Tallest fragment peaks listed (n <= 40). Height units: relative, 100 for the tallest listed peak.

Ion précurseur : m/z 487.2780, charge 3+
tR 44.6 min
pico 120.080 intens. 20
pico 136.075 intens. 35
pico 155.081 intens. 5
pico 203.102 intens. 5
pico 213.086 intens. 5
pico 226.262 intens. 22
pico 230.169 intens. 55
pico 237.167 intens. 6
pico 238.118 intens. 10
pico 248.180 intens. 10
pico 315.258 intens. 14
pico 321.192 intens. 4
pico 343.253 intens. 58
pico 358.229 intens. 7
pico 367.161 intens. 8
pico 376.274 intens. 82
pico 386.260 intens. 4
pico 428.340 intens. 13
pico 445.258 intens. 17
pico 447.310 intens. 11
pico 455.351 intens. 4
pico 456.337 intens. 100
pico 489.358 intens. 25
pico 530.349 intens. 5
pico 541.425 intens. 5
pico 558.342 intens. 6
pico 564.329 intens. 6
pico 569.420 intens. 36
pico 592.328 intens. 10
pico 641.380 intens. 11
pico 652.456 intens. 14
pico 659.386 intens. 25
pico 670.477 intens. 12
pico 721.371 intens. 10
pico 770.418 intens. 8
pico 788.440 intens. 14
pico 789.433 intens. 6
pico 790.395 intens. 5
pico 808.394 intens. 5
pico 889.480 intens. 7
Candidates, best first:
- [TMT6plex]-QSFESYLK[TMT6plex]: secure
Mods: a TMT 6/10/11-plex tag on the N-terminus and a TMT 6/10/11-plex tag on K8; Monoisotopic mass: 1458.8124 Da; Precursor mass error: -0.2 ppm; Backbone bonds with an ion: 7 of 7; Protein: Integrator complex subunit 6 (INTS6, Q9UL03); Location: 410-417; Neutral mass: 1458.812 Da
Ion assignments:
pico 120.080 intens. 20 F immonium
pico 136.075 intens. 35 Y immonium
pico 155.081 intens. 5 unknown
pico 203.102 intens. 5 unknown
pico 213.086 intens. 5 unknown
pico 226.262 intens. 22 unknown
pico 230.169 intens. 55 tag ion
pico 237.167 intens. 6 unknown
pico 238.118 intens. 10 unknown
pico 248.180 intens. 10 unknown
pico 315.258 intens. 14 unknown
pico 321.192 intens. 4 unknown
pico 343.253 intens. 58 unknown
pico 358.229 intens. 7 b1
pico 367.161 intens. 8 unknown
pico 376.274 intens. 82 y1
pico 386.260 intens. 4 unknown
pico 428.340 intens. 13 unknown
pico 445.258 intens. 17 b2
pico 447.310 intens. 11 unknown
pico 455.351 intens. 4 unknown
pico 456.337 intens. 100 unknown
pico 489.358 intens. 25 y2
pico 530.349 intens. 5 unknown
pico 541.425 intens. 5 unknown
pico 558.342 intens. 6 unknown
pico 564.329 intens. 6 a3
pico 569.420 intens. 36 unknown
pico 592.328 intens. 10 b3
pico 641.380 intens. 11 unknown
pico 652.456 intens. 14 unknown
pico 659.386 intens. 25 unknown
pico 670.477 intens. 12 unknown
pico 721.371 intens. 10 b4
pico 770.418 intens. 8 unknown
pico 788.440 intens. 14 unknown
pico 789.433 intens. 6 unknown
pico 790.395 intens. 5 b5-H2O
pico 808.394 intens. 5 b5
pico 889.480 intens. 7 unknown

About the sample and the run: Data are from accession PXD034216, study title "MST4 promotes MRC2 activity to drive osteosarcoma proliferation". organism=Homo sapiens. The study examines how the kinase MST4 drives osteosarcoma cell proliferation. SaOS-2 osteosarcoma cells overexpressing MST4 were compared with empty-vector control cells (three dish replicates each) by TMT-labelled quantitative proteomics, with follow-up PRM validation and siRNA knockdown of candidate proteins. Sample conditions: strain: SaOS-2; material: osteosarcoma cells; tmt mix: MST4 overexpression and empty vector control, three replicates each. Proteins were cut into peptides with trypsin. Tandem mass spectra were obtained on Orbitrap Fusion by means of HCD fragmentation.